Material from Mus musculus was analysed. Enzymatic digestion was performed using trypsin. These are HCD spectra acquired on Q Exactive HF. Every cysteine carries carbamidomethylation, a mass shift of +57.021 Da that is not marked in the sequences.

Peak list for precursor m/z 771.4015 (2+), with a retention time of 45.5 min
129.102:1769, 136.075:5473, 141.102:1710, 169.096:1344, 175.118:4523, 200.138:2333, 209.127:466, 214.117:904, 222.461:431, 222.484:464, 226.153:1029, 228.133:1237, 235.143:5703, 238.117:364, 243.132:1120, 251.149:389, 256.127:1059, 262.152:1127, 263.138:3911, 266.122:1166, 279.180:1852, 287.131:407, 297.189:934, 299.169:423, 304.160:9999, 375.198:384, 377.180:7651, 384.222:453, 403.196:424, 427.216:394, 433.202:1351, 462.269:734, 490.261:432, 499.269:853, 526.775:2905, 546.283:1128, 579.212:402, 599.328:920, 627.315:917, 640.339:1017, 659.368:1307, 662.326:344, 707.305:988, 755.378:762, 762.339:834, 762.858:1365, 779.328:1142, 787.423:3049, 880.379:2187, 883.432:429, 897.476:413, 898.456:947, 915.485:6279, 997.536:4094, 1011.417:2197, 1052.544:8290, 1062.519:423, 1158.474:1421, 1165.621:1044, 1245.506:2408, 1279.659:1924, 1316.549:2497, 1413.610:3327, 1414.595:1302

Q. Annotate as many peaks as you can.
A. Y immonium (136.075), y1 (175.118), int. NI-CO (200.138), int. VN (214.117), int. NI (228.133), a2 (235.143), int. LE (243.132), int. IH (251.149), b2 (263.138), int. HQ (266.122), y2-NH3 (287.131), y2 (304.160), b3 (377.180), y3 (433.202), a4 (462.269), b4 (490.261), y8(2+) (526.775), y4 (546.283), a5 (599.328), b5 (627.315), y10(2+) (640.339), y5 (659.368), b6 (755.378), y6 (787.423), b7 (883.432), y7-H2O (897.476), y7-NH3 (898.456), y7 (915.485), y8 (1052.544), y9 (1165.621), y10 (1279.659)

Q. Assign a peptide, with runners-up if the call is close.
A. YVNIHQQLLEER
Estimated probability: 0.99
Another precursor seems to contribute: KPASFMTSICDER (2+), giving b2 (226.153), b3 (297.189), b4 (384.222), y4 (579.212), b6 (662.326), y6 (779.328), y7 (880.379), y8 (1011.417), y11 (1316.549), y12 (1413.610)